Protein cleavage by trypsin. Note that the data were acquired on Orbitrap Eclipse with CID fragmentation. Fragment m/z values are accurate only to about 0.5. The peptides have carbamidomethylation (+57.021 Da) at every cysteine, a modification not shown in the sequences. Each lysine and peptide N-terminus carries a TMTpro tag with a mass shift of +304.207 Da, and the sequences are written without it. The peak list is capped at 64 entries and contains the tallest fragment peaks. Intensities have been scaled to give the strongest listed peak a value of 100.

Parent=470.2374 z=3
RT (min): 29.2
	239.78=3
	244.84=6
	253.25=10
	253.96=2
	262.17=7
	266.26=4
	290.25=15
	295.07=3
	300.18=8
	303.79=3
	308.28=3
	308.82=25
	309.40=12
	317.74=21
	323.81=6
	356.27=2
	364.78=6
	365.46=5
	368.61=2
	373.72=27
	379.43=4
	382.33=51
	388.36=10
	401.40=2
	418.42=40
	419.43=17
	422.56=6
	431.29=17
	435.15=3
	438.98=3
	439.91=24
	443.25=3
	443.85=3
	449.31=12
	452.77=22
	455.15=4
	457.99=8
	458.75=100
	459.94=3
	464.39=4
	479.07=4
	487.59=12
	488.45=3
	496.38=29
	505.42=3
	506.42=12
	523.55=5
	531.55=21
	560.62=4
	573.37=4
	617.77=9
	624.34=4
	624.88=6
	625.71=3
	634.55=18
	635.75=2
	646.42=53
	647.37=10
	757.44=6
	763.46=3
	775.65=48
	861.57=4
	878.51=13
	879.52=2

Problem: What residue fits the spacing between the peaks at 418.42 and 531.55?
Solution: The residue matching the gap of 113.13 is leucine or isoleucine (L/I), residue mass 113.08.

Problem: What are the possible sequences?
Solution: NSQEDLQDR [0.99]

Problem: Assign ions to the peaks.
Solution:
ion	m/z
y4(2+)	266.26
y2	290.25
y5(2+)	323.81
b4(2+)	382.33
y6(2+)	388.36
y3	418.42
b5(2+)	439.91
b6-18(2+) or y8-17(2+)	487.59
b2	506.42
y4	531.55
b3	634.55
b3+i	635.75
y5	646.42
y5+i	647.37
b4	763.46
y6	775.65
b5	878.51
b5+i	879.52

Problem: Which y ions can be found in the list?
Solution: y2, y3, y4, y5 and y6.